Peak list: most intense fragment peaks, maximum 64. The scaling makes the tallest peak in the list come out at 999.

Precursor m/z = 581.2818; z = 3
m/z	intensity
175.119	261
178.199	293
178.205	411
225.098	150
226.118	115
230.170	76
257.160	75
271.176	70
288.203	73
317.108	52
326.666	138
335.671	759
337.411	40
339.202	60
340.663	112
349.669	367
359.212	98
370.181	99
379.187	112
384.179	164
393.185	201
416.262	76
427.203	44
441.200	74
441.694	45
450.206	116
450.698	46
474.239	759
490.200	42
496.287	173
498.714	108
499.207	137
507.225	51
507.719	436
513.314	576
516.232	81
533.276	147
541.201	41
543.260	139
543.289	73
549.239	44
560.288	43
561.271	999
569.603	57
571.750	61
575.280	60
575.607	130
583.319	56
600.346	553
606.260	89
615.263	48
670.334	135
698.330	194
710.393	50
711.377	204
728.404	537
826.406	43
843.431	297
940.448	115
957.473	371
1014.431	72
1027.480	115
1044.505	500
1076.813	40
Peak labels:
| m/z | ion |
|---|---|
| 175.119 | y1 |
| 225.098 | internal SH |
| 226.118 | internal PQ |
| 230.170 | cleaved tag |
| 257.160 | y4 2+ |
| 271.176 | y2-NH3 |
| 288.203 | y2 |
| 317.108 | internal SND |
| 339.202 | internal PQI |
| 340.663 | b4-H2O 2+ |
| 349.669 | b4 2+ |
| 359.212 | b1 |
| 384.179 | b5-H2O 2+ |
| 393.185 | b5 2+ |
| 416.262 | y3 |
| 441.200 | b6-H2O 2+ |
| 441.694 | b6-NH3 2+ |
| 450.206 | b6 2+ |
| 474.239 | b2 |
| 496.287 | y4-NH3 |
| 498.714 | b7-H2O 2+ |
| 499.207 | b7-NH3 2+ |
| 507.719 | b7 2+ |
| 513.314 | y4 |
| 533.276 | a3 |
| 543.260 | b3-H2O |
| 561.271 | b3 |
| 571.750 | b8 2+ |
| 575.280 | precursor-H2O 3+ |
| 575.607 | precursor-NH3 3+ |
| 583.319 | y5-NH3 |
| 600.346 | y5 |
| 606.260 | b9-H2O 2+ |
| 615.263 | b9 2+ |
| 670.334 | a4 |
| 698.330 | b4 |
| 710.393 | y6-H2O |
| 711.377 | y6-NH3 |
| 728.404 | y6 |
| 826.406 | y7-NH3 |
| 843.431 | y7 |
| 940.448 | y8-NH3 |
| 957.473 | y8 |
| 1014.431 | b7 |
| 1027.480 | y9-NH3 |
| 1044.505 | y9 |
Hits: {"[+229.1629]-EDSHSNDQSPQIR": 0.99}
Modified residues: a TMT 6/10/11-plex tag on the N-terminus | Calculated mass: 1740.8230 Da | Intensity explained: 79% | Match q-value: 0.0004 | Source protein: Echinoderm microtubule-associated protein-like 4 (Eml4, Q3UMY5) | Position in protein: 130-142 | Taxon: Mus musculus | Measured neutral mass: 1740.824 Da

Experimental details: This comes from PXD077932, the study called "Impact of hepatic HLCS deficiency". The sample analysed here came from Mus musculus. Digestion was done with trypsin. Fragmentation was carried out by HCD, with Orbitrap Fusion Lumos as the instrument.